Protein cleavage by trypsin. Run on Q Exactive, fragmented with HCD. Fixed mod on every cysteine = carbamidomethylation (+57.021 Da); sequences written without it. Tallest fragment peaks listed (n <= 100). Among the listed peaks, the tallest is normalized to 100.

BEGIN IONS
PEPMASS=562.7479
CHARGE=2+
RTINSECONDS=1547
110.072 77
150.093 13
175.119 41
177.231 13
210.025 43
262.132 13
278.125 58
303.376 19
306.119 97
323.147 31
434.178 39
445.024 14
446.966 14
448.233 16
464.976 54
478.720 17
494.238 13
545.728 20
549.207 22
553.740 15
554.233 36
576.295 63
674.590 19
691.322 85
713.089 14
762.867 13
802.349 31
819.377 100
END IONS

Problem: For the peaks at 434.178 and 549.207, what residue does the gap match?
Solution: The gap is 115.029, which matches aspartate (D), residue mass 115.027.

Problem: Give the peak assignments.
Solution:
mz,ion
175.12,y1
448.23,y3
576.30,y4
691.32,y5
819.38,y6
478.72,y7++
306.12,b3
434.18,b4
549.21,b5
802.35,y6-NH3
278.13,a3
553.74,prec-H2O++
554.23,prec-NH3++
323.15,internal GHQ
110.07,immonium H

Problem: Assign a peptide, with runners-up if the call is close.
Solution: (pyro)-QGHQDQCIR - 99%

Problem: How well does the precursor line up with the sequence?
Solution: The calculated value is m/z 562.7487, and the resulting error is -1.5 ppm.

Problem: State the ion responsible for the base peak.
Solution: m/z 819.377 corresponds to y6, i.e. the last 6 residues (QDQCIR), charge 1+.

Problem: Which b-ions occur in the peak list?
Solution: b3, b4 and b5.